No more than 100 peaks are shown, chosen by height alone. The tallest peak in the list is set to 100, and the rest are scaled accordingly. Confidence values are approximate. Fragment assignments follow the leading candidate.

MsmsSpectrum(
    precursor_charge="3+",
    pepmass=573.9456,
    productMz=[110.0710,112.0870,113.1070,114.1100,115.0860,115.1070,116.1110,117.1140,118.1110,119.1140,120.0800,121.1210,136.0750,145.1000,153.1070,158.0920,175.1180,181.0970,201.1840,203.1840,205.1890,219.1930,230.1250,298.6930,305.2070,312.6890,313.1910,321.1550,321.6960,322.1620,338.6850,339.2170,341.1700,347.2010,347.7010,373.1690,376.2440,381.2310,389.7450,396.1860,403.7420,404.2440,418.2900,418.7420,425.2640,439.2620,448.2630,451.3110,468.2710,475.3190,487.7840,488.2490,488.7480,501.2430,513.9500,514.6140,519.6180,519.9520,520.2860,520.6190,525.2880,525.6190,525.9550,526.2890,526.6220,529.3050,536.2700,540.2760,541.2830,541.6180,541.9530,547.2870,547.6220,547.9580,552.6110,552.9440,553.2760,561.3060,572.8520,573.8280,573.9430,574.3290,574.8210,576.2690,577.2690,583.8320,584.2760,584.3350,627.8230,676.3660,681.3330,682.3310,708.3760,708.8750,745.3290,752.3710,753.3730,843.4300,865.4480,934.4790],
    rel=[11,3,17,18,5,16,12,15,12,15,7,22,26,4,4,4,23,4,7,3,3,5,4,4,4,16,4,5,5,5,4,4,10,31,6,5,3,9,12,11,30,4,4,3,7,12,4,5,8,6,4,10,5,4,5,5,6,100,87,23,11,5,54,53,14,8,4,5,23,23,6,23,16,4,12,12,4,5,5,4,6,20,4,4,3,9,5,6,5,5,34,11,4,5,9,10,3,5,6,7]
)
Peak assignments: 175.1180 = y1+ +R, 501.2430 = y3+ +YY, 745.3290 = y5+ +PM(+15.99), 373.1690 = y5++, 468.2710 = b1+ +(+304.21)-Y, 312.6890 = b2++ +R, 396.1860 = b3++ +S(+79.97), 488.2490 = b5++ +LA, 158.0920 = y1-NH3+, 321.1550 = y2-NH3+, 584.2760 = y4-CH4SO+, 681.3330 = y5-CH4SO+, 341.1700 = y5-CH4SO++, 752.3710 = y6-CH4SO+, 865.4480 = y7-CH4SO+, 347.2010 = b3-H3PO4++, 403.7420 = b4-H3PO4++, 439.2620 = b5-H3PO4++, 487.7840 = b6-H3PO4++, 561.3060 = b7-H3PO4++, 541.2830 = parent-H3PO4+++, 552.6110 = parent-CH4SO+++, 573.9430 = parent+++, 112.0870 = immonium R-NH3, 136.0750 = immonium Y, 113.1070 = reporter ion, 114.1100 = reporter ion, 115.1070 = reporter ion, 116.1110 = reporter ion, 117.1140 = reporter ion, 118.1110 = reporter ion, 119.1140 = reporter ion, 121.1210 = reporter ion, 313.1910 = b2++ M+1, 347.7010 = b3-H3PO4++ M+1, 404.2440 = b4-H3PO4++ M+1, 488.7480 = b5++ M+1, 541.6180 = parent-H3PO4+++ M+1, 541.9530 = parent-H3PO4+++ M+2, 552.9440 = parent-CH4SO+++ M+1, 553.2760 = parent-CH4SO+++ M+2, 682.3310 = y5-CH4SO+ M+1, 753.3730 = y6-CH4SO+ M+1
Putative peptide: (+304.21)-YRS(+79.97)LAPM(+15.99)YYR
Confidence: 99%
Modified residues: an iTRAQ 8-plex tag on the N-terminus, phosphorylation on S3 and oxidation on M7 | Formula: C68[13C]7H115N19[15N]O22PS | Theoretical neutral mass: 1718.8158 Da | Intensity explained: 45% | Source protein: Uncharacterized protein (Rab5a, B7FSB0) | Protein's organism: Phaeodactylum tricornutum | Precursor neutral mass: 1718.815 Da | Order not shown by the fragments: L4-A5, P6-M7

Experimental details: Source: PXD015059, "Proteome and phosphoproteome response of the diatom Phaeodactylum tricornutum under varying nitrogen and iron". The sample under study is from Phaeodactylum tricornutum. Sample conditions: material: cells. The protein sample was treated with trypsin for digestion. Instrument for these spectra: LTQ Orbitrap Velos.